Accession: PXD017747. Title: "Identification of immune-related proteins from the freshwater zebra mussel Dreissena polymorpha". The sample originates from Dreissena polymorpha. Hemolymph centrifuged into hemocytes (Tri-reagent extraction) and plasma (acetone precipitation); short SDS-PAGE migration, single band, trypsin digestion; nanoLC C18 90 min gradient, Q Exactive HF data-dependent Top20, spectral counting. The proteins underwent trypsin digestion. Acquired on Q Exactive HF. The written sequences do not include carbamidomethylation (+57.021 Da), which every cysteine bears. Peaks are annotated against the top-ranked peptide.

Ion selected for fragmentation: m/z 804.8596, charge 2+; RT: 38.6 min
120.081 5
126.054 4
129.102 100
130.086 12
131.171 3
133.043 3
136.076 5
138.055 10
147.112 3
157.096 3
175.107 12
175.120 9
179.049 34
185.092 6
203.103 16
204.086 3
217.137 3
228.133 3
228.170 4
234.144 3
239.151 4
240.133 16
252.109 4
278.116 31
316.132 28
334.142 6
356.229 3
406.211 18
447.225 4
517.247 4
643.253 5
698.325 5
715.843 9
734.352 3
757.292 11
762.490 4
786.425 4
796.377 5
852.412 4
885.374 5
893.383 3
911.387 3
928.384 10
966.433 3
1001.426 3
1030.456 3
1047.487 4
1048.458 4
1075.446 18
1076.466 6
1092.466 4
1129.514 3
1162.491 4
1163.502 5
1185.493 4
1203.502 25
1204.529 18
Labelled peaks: [(120.081, "imm(F)"), (133.043, "imm(C(cam))"), (175.107, "a2+"), (179.049, "y1+"), (185.092, "b2-H2O+"), (203.103, "b2+"), (228.133, "IN internal"), (228.170, "KV internal"), (252.109, "NH internal"), (278.116, "y2+"), (316.132, "b3-H2O+"), (334.142, "b3+"), (356.229, "QKV internal"), (406.211, "y3+"), (447.225, "b4+"), (517.247, "y4-NH3+"), (698.325, "b6+"), (715.843, "b12++"), (796.377, "y6+"), (893.383, "y7-H2O+"), (911.387, "y7+"), (928.384, "b8+"), (1030.456, "y8-H2O+"), (1048.458, "y8+"), (1075.446, "b9+"), (1162.491, "y9+"), (1163.502, "y9+ 13C"), (1185.493, "b10-H2O+"), (1203.502, "b10+")]
Possible sequences:
#1 TTMINHDDFQKVC: confident, 99%
Formula: C67H105N19O23S2
Error: -1.6 ppm
Intensity explained: 52%
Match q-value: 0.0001
Taxon: Dreissena polymorpha
Measured neutral mass: 1607.705 Da